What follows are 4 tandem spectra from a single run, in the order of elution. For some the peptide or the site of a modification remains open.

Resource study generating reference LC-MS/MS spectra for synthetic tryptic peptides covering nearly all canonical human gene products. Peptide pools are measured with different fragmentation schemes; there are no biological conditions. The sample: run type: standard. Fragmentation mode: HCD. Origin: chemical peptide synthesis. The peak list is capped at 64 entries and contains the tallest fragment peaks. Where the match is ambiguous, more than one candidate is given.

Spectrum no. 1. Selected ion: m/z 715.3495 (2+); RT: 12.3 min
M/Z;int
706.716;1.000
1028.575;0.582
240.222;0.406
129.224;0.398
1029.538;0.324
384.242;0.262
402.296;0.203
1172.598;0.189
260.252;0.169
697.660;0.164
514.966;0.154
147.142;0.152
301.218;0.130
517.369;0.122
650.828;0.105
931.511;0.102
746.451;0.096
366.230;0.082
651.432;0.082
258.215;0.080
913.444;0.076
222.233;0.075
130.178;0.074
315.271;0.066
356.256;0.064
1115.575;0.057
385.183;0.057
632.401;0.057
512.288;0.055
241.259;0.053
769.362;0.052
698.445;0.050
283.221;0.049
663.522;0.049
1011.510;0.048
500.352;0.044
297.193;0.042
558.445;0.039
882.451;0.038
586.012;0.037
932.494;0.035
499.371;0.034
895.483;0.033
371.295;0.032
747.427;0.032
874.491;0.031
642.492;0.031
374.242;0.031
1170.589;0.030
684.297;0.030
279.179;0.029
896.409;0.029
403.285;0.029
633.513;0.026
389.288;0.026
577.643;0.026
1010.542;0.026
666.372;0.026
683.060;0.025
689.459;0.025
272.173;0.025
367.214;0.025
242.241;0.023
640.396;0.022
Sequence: EKGSPGQNDQELK (prob. 60%); alternatively other (prob. 40%)
Labelled peaks:
m/z 650.828: y12^2
m/z 913.444: y8-H2O

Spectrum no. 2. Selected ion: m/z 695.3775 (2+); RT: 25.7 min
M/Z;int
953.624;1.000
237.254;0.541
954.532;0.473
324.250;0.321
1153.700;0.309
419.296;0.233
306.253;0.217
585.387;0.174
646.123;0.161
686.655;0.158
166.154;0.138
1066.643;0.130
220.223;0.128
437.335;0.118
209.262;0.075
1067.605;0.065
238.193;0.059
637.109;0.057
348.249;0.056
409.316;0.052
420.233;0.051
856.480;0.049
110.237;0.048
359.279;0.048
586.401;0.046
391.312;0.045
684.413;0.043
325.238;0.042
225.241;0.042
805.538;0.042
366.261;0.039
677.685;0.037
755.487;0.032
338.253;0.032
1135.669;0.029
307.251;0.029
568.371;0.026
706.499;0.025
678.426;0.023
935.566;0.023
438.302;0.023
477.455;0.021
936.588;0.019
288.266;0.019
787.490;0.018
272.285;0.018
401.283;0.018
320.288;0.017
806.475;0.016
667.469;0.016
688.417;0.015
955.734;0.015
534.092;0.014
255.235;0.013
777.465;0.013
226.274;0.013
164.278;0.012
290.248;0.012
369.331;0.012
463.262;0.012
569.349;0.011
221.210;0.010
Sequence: VHSLPTAVPESPR (prob. 60%); alternatively other (prob. 40%)
Labelled peaks: no assignments

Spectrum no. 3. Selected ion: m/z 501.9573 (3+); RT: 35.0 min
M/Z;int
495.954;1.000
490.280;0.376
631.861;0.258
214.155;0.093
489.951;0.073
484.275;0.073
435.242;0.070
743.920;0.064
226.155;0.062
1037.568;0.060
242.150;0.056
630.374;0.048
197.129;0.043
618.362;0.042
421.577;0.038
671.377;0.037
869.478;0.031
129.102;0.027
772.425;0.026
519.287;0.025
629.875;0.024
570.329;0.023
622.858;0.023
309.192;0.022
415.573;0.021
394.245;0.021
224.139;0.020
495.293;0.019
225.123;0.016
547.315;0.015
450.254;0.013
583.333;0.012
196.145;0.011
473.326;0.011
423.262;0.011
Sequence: QLPKPAPTTFLYK (prob. 99%)
Formula: C73H114N16O18 | Share of listed intensity explained: 71%
Labelled peaks:
m/z 495.954: prec-H2O^3
m/z 631.861: y11^2
m/z 214.155: a2
m/z 435.242: y7^2
m/z 226.155: internal-PK
m/z 1037.568: y9
m/z 242.150: b2
m/z 618.362: b6-NH3
m/z 421.577: y11^3
m/z 671.377: y5
m/z 869.478: y7
m/z 129.102: y1-H2O
m/z 772.425: y6
m/z 519.287: y9^2
m/z 570.329: y4
m/z 622.858: y11-H2O^2
m/z 309.192: b6-H2O^2
m/z 394.245: internal-PKPA
m/z 224.139: b2-H2O
m/z 225.123: b2-NH3
m/z 583.333: y10^2
m/z 423.262: y3

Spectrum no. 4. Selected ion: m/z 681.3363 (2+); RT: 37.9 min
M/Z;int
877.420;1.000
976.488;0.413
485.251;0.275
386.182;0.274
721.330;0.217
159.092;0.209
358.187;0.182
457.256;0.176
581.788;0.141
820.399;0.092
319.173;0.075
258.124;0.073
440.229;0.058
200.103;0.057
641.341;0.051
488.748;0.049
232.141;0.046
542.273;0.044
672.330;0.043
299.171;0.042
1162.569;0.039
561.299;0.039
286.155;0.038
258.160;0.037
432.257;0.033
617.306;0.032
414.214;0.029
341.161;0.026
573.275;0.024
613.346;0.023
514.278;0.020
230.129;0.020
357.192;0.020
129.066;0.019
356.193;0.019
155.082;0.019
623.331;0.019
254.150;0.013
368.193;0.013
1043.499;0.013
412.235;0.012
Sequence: GAAWVGVC[Carbamidomethyl]ELSGR (prob. 99%)
Formula: C58H92N18O18S | Share of listed intensity explained: 95%
Labelled peaks:
m/z 877.420: y8
m/z 976.488: y9
m/z 485.251: b5
m/z 386.182: b4
m/z 721.330: y6
m/z 159.092: immonium W
m/z 358.187: a4
m/z 457.256: a5
m/z 581.788: y10^2
m/z 820.399: y7
m/z 319.173: y3
m/z 258.124: internal-AW
m/z 200.103: b3
m/z 641.341: b7
m/z 488.748: y9^2
m/z 232.141: y2
m/z 542.273: b6
m/z 672.330: prec-H2O^2
m/z 1162.569: y10
m/z 561.299: y5
m/z 286.155: internal-WV
m/z 258.160: internal-WV-CO
m/z 432.257: y4
m/z 617.306: y11^2
m/z 414.214: internal-AWVG
m/z 573.275: y10-NH3^2
m/z 613.346: a7
m/z 514.278: a6
m/z 230.129: internal-AW-CO
m/z 357.192: internal-AWV
m/z 129.066: b2
m/z 623.331: b7-H2O
m/z 1043.499: b10